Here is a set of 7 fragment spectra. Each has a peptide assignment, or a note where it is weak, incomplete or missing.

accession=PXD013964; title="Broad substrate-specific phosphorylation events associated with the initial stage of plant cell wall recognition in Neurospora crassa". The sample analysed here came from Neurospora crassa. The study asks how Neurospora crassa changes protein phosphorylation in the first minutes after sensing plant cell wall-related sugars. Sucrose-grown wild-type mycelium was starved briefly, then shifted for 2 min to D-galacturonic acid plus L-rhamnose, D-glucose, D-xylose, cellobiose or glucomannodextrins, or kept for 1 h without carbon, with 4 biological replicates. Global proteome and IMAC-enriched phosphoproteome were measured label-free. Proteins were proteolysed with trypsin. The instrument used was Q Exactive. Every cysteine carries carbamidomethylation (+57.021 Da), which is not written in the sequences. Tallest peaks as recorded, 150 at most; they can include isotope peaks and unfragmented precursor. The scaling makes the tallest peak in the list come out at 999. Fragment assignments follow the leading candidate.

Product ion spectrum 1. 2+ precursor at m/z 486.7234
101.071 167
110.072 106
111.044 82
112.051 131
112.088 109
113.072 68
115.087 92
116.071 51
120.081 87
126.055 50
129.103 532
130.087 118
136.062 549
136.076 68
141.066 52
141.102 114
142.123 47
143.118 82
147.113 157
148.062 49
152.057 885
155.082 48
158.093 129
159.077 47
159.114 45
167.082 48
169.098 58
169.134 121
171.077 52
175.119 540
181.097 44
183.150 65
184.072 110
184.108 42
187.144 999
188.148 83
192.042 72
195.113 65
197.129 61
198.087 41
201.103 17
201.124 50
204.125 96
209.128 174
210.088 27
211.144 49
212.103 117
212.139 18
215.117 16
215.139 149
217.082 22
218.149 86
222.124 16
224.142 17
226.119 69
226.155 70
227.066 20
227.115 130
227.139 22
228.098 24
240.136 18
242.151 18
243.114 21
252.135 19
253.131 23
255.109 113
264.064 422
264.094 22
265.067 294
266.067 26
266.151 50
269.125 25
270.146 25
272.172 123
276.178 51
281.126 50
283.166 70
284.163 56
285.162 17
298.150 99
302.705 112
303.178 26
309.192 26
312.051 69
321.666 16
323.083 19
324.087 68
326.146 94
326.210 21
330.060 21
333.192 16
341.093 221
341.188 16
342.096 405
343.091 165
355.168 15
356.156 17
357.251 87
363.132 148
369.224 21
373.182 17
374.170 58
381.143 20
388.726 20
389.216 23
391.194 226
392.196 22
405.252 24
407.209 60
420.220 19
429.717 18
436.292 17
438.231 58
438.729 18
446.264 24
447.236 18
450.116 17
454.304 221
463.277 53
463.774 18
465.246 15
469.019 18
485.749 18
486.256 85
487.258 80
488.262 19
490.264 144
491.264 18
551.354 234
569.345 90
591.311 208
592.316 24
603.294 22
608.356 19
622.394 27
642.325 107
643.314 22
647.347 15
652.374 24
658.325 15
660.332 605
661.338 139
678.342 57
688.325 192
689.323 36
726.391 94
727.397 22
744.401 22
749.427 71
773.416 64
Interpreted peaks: y1+ = 175.119 | y3+ = 391.194 | y4+ = 490.264 | y5+ = 591.311 | b2+ = 215.139 | y1-NH3+ = 158.093 | y3-H2O+ = 373.182 | y3-NH3+ = 374.170 | y6-H3PO4+ = 660.332 | y7-H3PO4+ = 773.416 | b2-H2O+ = 197.129 | b3-H3PO4+ = 284.163 | a2+ = 187.144 | imm. R-NH3 = 112.088 | a2+ isotope = 188.148 | y3+ isotope = 392.196 | y4+ isotope = 491.264 | y5+ isotope = 592.316 | y6-H3PO4+ isotope = 661.338
Putative IDs:
1) TLS(ph)TVSER	0.90
2) T(ph)LSTVSER	0.10
Error: -0.3 ppm
Backbone bonds with an ion: 5 of 7

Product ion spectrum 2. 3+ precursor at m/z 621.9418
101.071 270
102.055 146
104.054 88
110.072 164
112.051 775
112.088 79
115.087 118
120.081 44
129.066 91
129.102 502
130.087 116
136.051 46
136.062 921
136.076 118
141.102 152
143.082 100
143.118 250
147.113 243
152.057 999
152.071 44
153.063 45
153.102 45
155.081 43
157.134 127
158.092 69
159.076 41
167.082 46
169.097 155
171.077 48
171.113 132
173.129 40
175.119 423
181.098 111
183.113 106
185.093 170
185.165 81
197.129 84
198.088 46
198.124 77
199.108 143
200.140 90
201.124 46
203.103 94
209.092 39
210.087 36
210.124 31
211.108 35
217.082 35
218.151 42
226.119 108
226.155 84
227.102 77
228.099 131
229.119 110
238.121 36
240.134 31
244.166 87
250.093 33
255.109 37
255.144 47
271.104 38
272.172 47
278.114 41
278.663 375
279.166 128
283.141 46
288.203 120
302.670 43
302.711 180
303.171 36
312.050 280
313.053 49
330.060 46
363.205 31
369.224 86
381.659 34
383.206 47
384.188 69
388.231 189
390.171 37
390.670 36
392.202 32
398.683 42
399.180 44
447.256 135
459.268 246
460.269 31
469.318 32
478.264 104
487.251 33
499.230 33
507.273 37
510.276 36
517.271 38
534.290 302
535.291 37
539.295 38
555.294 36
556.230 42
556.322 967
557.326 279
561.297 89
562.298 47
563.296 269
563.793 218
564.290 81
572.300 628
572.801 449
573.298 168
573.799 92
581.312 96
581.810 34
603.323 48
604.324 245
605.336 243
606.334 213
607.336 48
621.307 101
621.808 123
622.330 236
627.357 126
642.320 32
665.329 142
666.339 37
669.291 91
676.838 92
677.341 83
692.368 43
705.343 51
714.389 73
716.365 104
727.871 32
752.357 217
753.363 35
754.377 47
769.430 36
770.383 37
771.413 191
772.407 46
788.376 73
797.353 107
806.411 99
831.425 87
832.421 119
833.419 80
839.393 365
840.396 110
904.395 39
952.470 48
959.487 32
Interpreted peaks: y1+ = 147.113 | y5+ = 447.256 | y6+ = 534.290 | y7+ = 665.329 | y8+ = 752.357 | y9+ = 839.393 | y10+ = 952.470 | y1-H2O+ = 129.102 | y1-NH3+ = 130.087 | b3-H2O+ = 255.109 | b4-H2O+ = 383.206 | b4-NH3+ = 384.188 | a1+ = 101.071 | a2+ = 158.092 | imm. E = 102.055 | imm. M = 104.054 | y6+ isotope = 535.291 | y8+ isotope = 753.363 | y9+ isotope = 840.396
Putative IDs:
1) QGSKS(ph)SEQLSSMSGGSVK	0.45
2) QGSKSS(ph)EQLSSMSGGSVK	0.30
3) QGS(ph)KSSEQLSSMSGGSVK	0.15

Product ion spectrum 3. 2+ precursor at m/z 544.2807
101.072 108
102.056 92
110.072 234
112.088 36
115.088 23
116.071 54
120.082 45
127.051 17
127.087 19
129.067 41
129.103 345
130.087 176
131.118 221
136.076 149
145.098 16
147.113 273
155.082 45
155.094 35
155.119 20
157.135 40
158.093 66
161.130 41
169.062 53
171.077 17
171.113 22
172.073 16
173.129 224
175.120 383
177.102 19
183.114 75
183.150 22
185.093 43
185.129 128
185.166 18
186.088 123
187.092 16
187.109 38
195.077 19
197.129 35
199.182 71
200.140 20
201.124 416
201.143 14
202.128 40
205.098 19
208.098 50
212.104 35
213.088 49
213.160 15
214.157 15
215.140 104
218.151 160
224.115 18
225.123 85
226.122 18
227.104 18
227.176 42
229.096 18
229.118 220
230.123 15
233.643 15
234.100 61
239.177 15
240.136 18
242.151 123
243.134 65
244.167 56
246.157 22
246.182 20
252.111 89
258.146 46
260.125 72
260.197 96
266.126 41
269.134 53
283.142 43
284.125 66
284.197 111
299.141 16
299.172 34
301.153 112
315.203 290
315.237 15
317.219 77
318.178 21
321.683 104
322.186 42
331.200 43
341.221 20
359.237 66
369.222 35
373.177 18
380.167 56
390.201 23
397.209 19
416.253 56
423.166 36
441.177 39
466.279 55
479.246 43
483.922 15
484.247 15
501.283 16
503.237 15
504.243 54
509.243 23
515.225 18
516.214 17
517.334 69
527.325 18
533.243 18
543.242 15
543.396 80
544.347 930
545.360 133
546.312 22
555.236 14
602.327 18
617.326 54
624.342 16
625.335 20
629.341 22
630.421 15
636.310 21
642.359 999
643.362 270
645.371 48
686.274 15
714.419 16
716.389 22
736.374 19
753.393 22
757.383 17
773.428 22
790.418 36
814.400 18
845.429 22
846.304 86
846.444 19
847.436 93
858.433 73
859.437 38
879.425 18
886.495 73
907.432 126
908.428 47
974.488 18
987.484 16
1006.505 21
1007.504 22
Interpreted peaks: y1+ = 147.113 | y3+ = 390.201 | y4+ = 504.243 | y5+ = 617.326 | y6+ = 716.389 | y7+ = 845.429 | y8+ = 974.488 | b2+ = 243.134 | y1-H2O+ = 129.103 | y1-NH3+ = 130.087 | y2-H2O+ = 258.146 | y3-NH3+ = 373.177 | b2-H2O+ = 225.123 | a2+ = 215.140 | imm. E = 102.056
Putative IDs:
1) IEEVLNNEK	0.90
Error: -8.1 ppm
Backbone bonds with an ion: 7 of 8

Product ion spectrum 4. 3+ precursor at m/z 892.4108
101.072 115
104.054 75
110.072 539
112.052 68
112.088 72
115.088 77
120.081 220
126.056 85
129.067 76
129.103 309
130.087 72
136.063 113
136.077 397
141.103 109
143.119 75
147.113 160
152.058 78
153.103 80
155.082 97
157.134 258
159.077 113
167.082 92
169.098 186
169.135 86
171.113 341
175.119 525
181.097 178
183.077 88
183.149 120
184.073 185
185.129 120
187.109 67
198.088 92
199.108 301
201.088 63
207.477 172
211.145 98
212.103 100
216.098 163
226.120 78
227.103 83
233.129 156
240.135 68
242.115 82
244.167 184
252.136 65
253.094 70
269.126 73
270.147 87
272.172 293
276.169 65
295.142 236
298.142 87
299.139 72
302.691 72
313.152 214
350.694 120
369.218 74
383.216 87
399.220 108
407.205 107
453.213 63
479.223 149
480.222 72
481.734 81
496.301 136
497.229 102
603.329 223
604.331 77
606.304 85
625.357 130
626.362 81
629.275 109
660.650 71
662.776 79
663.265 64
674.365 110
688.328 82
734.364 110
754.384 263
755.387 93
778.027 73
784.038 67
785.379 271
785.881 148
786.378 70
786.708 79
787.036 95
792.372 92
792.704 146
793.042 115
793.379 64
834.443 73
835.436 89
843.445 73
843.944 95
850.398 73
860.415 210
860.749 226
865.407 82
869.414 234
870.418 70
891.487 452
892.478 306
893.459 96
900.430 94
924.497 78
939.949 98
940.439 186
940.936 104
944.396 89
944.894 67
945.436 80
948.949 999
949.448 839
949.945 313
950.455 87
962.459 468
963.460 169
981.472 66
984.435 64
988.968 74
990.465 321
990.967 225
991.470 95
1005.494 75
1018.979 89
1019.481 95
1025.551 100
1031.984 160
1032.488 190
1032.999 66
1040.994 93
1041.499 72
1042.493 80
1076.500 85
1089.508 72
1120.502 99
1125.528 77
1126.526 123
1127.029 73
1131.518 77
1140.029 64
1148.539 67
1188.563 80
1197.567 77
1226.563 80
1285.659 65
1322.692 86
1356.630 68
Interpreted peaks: y1+ = 175.119 | y3+ = 383.216 | y4+ = 496.301 | y6+ = 754.384 | y7+ = 869.414 | y8+ = 984.435 | y9+ = 1131.518 | y12+ = 1356.630 | y14++ = 785.379 | y16++ = 900.430 | y17++ = 948.949 | b2+ = 185.129 | y17-H2O++ = 939.949 | y17-NH3++ = 940.439 | y18-H3PO4++ = 990.465 | y19-H3PO4++ = 1040.994 | y21-H3PO4++ = 1148.539 | a2+ = 157.134 | internal GPA = 226.120 | internal APT-H2O = 252.136 | internal APT = 270.147 | internal PTN-H2O = 295.142 | internal PTN = 313.152 | imm. H = 110.072 | imm. R-NH3 = 112.088 | imm. F = 120.081 | y6+ isotope = 755.387 | y14++ isotope = 785.881 | y14++ 2nd isotope = 786.378 | y7+ isotope = 870.418 | y17-NH3++ isotope = 940.936 | y17++ isotope = 949.448 | y17++ 2nd isotope = 949.945 | y17++ 3rd isotope = 950.455 | y18-H3PO4++ isotope = 990.967 | y18-H3PO4++ 2nd isotope = 991.470 | y19-H3PO4++ isotope = 1041.499
Putative IDs:
1) IAPTNTT(ph)PTEGRGPAFDDEELHAR	0.95
Error: +3.0 ppm
Backbone bonds with an ion: 12 of 23

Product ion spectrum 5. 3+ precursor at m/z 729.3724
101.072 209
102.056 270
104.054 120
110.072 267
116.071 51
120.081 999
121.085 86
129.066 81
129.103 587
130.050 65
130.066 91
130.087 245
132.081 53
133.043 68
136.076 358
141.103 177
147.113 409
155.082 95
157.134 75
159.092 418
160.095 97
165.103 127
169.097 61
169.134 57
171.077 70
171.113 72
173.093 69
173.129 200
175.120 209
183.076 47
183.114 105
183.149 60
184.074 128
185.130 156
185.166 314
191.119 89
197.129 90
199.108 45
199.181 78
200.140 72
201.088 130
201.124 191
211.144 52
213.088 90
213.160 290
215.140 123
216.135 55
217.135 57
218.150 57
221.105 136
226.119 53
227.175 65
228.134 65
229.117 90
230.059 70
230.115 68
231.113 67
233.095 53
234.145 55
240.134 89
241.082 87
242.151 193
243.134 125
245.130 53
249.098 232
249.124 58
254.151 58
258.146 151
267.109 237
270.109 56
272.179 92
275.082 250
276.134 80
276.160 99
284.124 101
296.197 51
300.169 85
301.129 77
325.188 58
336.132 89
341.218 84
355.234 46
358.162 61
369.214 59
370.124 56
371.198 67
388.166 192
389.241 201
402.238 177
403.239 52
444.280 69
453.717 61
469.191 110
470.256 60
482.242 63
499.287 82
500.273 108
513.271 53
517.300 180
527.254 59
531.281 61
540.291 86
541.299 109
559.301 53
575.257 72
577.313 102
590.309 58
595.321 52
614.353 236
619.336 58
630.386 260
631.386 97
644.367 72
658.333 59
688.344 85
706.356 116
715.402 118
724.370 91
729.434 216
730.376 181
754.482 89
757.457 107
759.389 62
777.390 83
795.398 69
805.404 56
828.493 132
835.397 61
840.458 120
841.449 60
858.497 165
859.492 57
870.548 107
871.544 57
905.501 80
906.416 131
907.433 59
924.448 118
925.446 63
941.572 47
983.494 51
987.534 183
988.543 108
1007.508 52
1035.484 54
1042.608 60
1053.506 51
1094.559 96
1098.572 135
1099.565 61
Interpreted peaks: y1+ = 147.113 | y2+ = 276.160 | y3+ = 389.241 | y4+ = 517.300 | y5+ = 630.386 | y7+ = 858.497 | y8+ = 987.534 | b2+ = 267.109 | b4+ = 482.242 | b5+ = 595.321 | b6+ = 724.370 | b7+ = 795.398 | b8+ = 924.448 | b14++ = 835.397 | y1-H2O+ = 129.103 | y1-NH3+ = 130.087 | y2-H2O+ = 258.146 | y2-NH3++ = 130.066 | y4-H2O+ = 499.287 | y4-NH3+ = 500.273 | y9-NH3+ = 1098.572 | b2-H2O+ = 249.098 | b3-H2O+ = 336.132 | b5-H2O+ = 577.313 | b6-H2O+ = 706.356 | b7-H2O+ = 777.390 | b8-NH3+ = 907.433 | b8-H2O++ = 453.717 | b9-H2O+ = 1053.506 | b9-H2O++ = 527.254 | a1+ = 102.056 | internal VLQ = 341.218 | internal LQL = 355.234 | internal EEV = 358.162 | imm. Q = 101.072 | imm. H = 110.072 | imm. F = 120.081 | imm. F isotope = 121.085 | y5+ isotope = 631.386 | b8+ isotope = 925.446 | y8+ isotope = 988.543
Putative IDs:
1) EHSKLEAEFQEEVLQLEK	0.99
Error: +2.3 ppm
Backbone bonds with an ion: 13 of 17

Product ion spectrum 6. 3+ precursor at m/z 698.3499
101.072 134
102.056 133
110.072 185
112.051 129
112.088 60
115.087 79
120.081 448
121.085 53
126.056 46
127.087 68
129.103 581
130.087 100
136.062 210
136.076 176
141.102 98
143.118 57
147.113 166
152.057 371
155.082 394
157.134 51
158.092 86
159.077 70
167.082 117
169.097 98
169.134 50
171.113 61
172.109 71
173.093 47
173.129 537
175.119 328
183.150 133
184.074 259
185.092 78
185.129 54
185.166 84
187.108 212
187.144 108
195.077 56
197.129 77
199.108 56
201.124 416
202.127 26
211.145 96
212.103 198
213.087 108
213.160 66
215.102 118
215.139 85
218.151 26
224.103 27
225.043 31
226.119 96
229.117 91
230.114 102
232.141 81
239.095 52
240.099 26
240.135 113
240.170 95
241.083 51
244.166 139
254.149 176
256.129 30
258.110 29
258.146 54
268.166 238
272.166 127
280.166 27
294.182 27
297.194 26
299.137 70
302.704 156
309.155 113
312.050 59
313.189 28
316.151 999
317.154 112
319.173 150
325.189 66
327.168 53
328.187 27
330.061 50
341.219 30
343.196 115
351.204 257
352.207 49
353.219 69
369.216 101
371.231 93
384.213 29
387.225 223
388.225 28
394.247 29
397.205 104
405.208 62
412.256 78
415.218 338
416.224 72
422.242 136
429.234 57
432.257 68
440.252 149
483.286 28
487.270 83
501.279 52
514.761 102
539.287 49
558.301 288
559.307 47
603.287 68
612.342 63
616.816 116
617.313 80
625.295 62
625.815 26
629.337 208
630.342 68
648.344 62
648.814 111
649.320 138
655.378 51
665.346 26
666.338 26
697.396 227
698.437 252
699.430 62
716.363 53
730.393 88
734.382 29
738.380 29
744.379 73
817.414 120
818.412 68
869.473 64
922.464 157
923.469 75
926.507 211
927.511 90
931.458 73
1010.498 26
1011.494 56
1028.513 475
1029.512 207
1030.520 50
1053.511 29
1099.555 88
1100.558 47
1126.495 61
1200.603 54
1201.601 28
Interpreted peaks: y1+ = 175.119 | y2+ = 232.141 | y3+ = 319.173 | y4+ = 432.257 | y11+ = 1126.495 | b2+ = 201.124 | b3+ = 316.151 | b4+ = 415.218 | y1-NH3+ = 158.092 | y5-H3PO4+ = 501.279 | y6-H3PO4+ = 558.301 | y7-H3PO4+ = 629.337 | y8-H3PO4+ = 730.393 | y9-H3PO4+ = 817.414 | y10-H3PO4+ = 931.458 | y11-H3PO4+ = 1028.513 | y11-H3PO4++ = 514.761 | y12-H3PO4+ = 1099.555 | y13-H3PO4+ = 1200.603 | y16-H3PO4++ = 734.382 | b4-H2O+ = 397.205 | a2+ = 173.129 | a4+ = 387.225 | internal TAG-H2O = 212.103 | internal TAG = 230.114 | internal ISG-H2O = 240.135 | internal ISG = 258.146 | internal IPG = 268.166 | internal PNS = 299.137 | internal LDV = 328.187 | internal GLTA = 343.196 | internal PGLT = 369.216 | internal PGLTA = 440.252 | imm. R-NH3 = 112.088 | b2+ isotope = 202.127 | b3+ isotope = 317.154 | a4+ isotope = 388.225 | b4+ isotope = 416.224 | y6-H3PO4+ isotope = 559.307 | y7-H3PO4+ isotope = 630.342 | y9-H3PO4+ isotope = 818.412 | y11-H3PO4+ isotope = 1029.512 | y11-H3PO4+ 2nd isotope = 1030.520 | y12-H3PO4+ isotope = 1100.558 | y13-H3PO4+ isotope = 1201.601
Putative IDs:
1) SLDVIPGLTAPNSTAGS(ph)ISGR	0.99
Error: +3.7 ppm
Backbone bonds with an ion: 8 of 20

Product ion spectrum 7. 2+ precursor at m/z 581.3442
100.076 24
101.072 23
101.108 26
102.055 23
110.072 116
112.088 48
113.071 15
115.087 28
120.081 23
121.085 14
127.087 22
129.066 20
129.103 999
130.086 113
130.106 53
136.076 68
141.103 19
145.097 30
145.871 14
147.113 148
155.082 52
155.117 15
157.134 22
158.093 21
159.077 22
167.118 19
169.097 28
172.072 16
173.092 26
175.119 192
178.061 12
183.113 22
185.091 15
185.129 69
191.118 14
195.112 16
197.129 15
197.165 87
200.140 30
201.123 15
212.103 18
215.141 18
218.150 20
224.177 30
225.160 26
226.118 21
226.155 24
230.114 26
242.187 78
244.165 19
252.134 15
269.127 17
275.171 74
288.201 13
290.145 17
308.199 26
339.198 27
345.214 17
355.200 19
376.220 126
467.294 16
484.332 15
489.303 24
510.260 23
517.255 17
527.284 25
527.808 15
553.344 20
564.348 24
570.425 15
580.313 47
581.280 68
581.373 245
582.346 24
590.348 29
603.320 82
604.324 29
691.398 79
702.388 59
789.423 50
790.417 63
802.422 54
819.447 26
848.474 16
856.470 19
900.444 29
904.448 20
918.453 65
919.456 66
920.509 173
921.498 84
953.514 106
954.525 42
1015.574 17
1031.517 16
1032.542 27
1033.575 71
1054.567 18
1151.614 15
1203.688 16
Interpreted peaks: y1+ = 147.113 | y2+ = 218.150 | y3+ = 275.171 | y4+ = 376.220 | y5+ = 489.303 | y6+ = 590.348 | y7+ = 691.398 | y8+ = 819.447 | y9+ = 920.509 | y10+ = 1033.575 | b2+ = 242.187 | b10+ = 1015.574 | y1-H2O+ = 129.103 | y1-NH3+ = 130.086 | y2-H2O+ = 200.140 | y2-NH3+ = 201.123 | y8-NH3+ = 802.422 | b2-H2O+ = 224.177 | b2-NH3+ = 225.160 | a1+ = 101.108 | internal TGA-H2O = 212.103 | internal TGA = 230.114 | imm. Q = 101.072 | y1-H2O+ isotope = 130.106
Putative IDs:
1) KLTQTTLTGAK	0.99
Error: -2.3 ppm
Backbone bonds with an ion: 10 of 10